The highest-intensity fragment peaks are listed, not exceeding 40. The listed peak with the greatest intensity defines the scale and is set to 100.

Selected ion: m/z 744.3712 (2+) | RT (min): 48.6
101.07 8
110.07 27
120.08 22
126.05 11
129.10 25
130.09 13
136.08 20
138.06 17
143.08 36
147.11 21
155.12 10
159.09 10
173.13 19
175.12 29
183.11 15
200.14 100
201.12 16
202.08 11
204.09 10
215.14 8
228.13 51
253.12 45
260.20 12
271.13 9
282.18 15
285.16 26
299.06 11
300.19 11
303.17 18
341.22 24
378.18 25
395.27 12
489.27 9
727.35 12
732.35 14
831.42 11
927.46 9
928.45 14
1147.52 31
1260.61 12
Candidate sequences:
* NLISNDVNENDIK - near certain
PTMs: none
Molecular formula: C61H102N18O25
Calculated monoisotopic mass: 1486.7264 Da
Mass error: +1.0 ppm
Matched intensity: 40%
Bonds covered: 7 of 12
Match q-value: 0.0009
From protein: LD29322p (Dmel\CG8507, Q9VH64)
Protein positions: 228-240
Species: Drosophila melanogaster
Measured neutral mass: 1486.728 Da
Cleavage: one end was not made by the enzyme
Order not shown by the fragments: N1-L2, S4-D6, N8-E9, N10-D11
Fragment assignments: y1-H2O (129.10); y1-NH3 (130.09); y1 (147.11); a2 (200.14); b2 (228.13); y2 (260.20); b3 (341.22); y4 (489.27); y6 (732.35); y7 (831.42); y10 (1147.52); y11 (1260.61)

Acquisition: Source species: Drosophila melanogaster. Digestion: trypsin. MS/MS on Q Exactive, fragmentation by HCD.